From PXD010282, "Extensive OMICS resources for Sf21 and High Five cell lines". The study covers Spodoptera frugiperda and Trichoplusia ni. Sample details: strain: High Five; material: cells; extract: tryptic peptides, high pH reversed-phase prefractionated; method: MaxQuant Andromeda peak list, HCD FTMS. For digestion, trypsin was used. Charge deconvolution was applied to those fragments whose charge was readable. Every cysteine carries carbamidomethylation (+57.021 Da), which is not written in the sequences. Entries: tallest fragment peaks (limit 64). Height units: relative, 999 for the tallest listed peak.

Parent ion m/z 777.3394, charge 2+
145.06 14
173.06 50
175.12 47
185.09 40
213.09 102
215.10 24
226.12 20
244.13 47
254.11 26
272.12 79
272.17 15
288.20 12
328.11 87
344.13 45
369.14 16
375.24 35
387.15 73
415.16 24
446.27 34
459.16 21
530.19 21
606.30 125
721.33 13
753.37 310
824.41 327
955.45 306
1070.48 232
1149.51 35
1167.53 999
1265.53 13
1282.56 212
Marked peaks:
mz,ion
175.12,y(1) +R
288.20,y(2) +L
375.24,y(3) +S
446.27,y(4) +A
606.30,y(5) +C
753.37,y(6) +F
824.41,y(7) +A
955.45,y(8) +M
1070.48,y(9) +D
1167.53,y(10) +P
1282.56,y(11) +D
173.06,b(2) +DG
272.12,b(3) +V
387.15,b(4) +D
1149.51,y(10)-H2O
1265.53,y(11)-NH3
254.11,b(3)-H2O
369.14,b(4)-H2O
145.06,a(2)
244.13,a(3)
185.09,internal DP-CO
213.09,internal DP
215.10,internal VD
328.11,internal DPD
344.13,internal PDM
415.16,internal PDMA
459.16,internal DPDM
Plausible peptides:
- DGVDPDMAFCASLR | 0.99
Modified residues: only the fixed ones
Intensity explained: 98%
Bond coverage: 12 of 13
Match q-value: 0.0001
Measured neutral mass: 1552.664 Da
Residues whose order the peaks leave open: D1-G2